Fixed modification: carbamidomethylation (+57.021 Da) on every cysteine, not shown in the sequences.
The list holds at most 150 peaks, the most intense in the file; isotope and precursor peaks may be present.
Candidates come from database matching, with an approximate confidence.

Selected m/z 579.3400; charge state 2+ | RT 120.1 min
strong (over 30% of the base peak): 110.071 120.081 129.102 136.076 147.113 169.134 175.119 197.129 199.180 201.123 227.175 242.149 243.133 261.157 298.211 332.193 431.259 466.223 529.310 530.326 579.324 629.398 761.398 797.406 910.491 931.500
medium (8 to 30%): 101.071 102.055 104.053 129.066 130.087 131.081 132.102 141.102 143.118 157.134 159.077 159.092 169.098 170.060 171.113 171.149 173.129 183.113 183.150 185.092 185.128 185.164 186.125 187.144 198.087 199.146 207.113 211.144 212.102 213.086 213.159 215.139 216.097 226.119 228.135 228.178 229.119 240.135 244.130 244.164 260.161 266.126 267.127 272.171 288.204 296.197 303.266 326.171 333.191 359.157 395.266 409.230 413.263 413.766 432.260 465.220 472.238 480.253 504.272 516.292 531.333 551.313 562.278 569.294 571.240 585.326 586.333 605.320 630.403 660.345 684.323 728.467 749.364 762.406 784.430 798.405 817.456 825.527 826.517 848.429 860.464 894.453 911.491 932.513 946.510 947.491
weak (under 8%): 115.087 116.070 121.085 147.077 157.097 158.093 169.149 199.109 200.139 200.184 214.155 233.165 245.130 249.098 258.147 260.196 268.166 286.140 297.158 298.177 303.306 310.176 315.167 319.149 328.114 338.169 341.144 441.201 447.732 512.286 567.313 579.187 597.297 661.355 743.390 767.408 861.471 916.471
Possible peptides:
  LLAVTMPSVAR | 99%
Formula: C51H92N14O14S
Calculated mass: 1156.6638 Da
Precursor mass error: +1.4 ppm
Matched intensity: 18%
From protein: Teneurin-2 (TENM2, Q9NT68)
Taxon: Homo sapiens
Fragment assignments: imm(M) 104.053, y1-NH3 158.093, y1 175.119, a2 199.180, a2 isotope 200.184, b2 227.175, b2 isotope 228.178, b3 298.211, y5-NH3 512.286, y5 529.310, y6 660.345, y7-H2O 743.390, y7 761.398, y7 isotope 762.406, y8 860.464, y8 isotope 861.471, y9 931.500

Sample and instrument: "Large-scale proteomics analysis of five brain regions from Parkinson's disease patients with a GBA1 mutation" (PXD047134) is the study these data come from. Taxonomy: Homo sapiens. Sample details: material: brain tissue; clinical group: idiopathic Parkinson's disease. The digesting enzyme was trypsin. The peptide ions were fragmented by HCD; the mass spectrometer was Q Exactive HF.